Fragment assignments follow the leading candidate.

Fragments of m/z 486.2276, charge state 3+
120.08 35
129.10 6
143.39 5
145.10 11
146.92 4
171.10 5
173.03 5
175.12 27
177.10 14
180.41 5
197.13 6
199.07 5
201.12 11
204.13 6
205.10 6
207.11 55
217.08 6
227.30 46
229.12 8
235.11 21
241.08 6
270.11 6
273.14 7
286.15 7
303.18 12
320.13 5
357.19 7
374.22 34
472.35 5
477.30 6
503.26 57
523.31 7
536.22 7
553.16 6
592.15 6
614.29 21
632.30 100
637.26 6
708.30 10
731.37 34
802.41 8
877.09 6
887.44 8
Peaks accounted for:
175.12,y1
303.18,y2
374.22,y3
503.26,y4
632.30,y5
731.37,y6
802.41,y7
235.11,b2
286.15,y2-17
357.19,y3-17
614.29,y5-18
536.22,b5-18
637.26,b6-18
708.30,b7-18
207.11,a2
177.10,FG-28 internal
199.07,DT-18 internal
201.12,VE-28 internal
205.10,FG internal
217.08,DT internal
229.12,VE internal
320.13,GFD internal
120.08,immonium F
Candidates, best first:
- SFGFDTAVEEAQR (confidence 0.99)
Modified residues: none
Precursor error: -1.4 ppm
Matched intensity: 75%
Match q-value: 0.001

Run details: This sample is of Arabidopsis thaliana origin. The sample: strain: Col-0; material: seedlings, 7-day-old; extract: streptavidin pull-down of biotinylated proteins, on-bead trypsin digest. The digest was prepared with trypsin. The mass spectrometer used was Orbitrap Exploris 480, with HCD as the fragmentation method.